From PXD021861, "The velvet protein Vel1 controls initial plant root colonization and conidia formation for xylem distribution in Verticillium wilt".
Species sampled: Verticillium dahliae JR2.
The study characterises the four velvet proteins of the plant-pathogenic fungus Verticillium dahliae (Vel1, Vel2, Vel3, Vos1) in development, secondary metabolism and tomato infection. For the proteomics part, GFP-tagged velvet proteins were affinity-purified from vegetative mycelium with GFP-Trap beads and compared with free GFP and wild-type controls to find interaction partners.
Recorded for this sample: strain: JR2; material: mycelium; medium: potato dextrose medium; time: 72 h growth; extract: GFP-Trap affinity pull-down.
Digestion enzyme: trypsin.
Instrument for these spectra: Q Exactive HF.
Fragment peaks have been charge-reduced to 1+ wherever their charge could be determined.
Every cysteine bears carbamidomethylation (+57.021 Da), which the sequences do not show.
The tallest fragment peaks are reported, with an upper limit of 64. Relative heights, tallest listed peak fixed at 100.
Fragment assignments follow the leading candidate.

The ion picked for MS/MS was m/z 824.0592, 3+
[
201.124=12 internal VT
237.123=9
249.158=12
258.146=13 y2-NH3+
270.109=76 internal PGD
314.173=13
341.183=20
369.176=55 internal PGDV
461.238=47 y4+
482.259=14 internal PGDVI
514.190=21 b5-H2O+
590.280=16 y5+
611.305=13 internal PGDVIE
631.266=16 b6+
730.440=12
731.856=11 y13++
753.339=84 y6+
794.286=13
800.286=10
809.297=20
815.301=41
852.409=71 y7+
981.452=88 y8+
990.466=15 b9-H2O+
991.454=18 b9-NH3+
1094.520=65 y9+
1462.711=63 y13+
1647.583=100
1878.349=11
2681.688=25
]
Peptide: DSNTNVTYLPGDVIEVYEGEQK
Posterior probability: 90%
Alternatives: nothing close
Elemental formula: C107H164N26O41
Theoretical neutral mass: 2469.1547 Da
Explained intensity: 71%
Bond coverage: 8 of 21
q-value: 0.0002
Source protein: Transcription elongation factor SPT5 (BJF96_g1225, A0A2J8CEF4)
Protein's organism: Verticillium dahliae
Measured neutral mass: 2469.156 Da